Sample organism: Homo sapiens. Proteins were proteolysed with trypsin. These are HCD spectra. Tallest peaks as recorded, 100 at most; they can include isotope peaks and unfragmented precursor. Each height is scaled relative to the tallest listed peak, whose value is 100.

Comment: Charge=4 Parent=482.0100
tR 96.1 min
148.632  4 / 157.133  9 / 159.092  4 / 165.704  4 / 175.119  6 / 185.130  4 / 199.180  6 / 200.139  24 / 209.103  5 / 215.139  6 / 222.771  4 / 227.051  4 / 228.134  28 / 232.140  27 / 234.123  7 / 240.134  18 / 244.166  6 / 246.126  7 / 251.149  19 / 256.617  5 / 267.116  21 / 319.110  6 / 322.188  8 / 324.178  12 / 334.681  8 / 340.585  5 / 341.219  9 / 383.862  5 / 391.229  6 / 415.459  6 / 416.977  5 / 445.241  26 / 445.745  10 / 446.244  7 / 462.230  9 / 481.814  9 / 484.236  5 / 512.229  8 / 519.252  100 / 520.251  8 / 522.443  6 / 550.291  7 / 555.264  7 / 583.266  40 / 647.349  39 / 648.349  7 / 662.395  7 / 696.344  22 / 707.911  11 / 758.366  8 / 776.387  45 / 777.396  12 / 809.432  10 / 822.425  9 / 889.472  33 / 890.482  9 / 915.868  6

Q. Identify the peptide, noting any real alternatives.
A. TC[+57.0215]LHAILNILEKGTEGR (high)

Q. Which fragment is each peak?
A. int AI-CO (157.133), y1 (175.119), int AI (185.130), int LN-CO (200.139), int HA (209.103), int LN (228.134), y2 (232.140), int LH (251.149), b4++ (256.617), int LHA (322.188), y6++ (324.178), int ILN (341.219), y8++ (445.241), y8++ isotope (445.745), y8++ 2nd isotope (446.244), y4 (462.230), a4 (484.236), b4 (512.229), y5 (519.252), y5 isotope (520.251), y10-NH3++ (550.291), b5 (583.266), y6 (647.349), y6 isotope (648.349), b6 (696.344), y7 (776.387), y7 isotope (777.396), b7 (809.432), y8 (889.472), y8 isotope (890.482)

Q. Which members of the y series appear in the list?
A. y1, y2, y4, y5, y6, y7 and y8.

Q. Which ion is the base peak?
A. The annotation at m/z 519.252 is y5, which stands for the last 5 residues (GTEGR), charge 1+.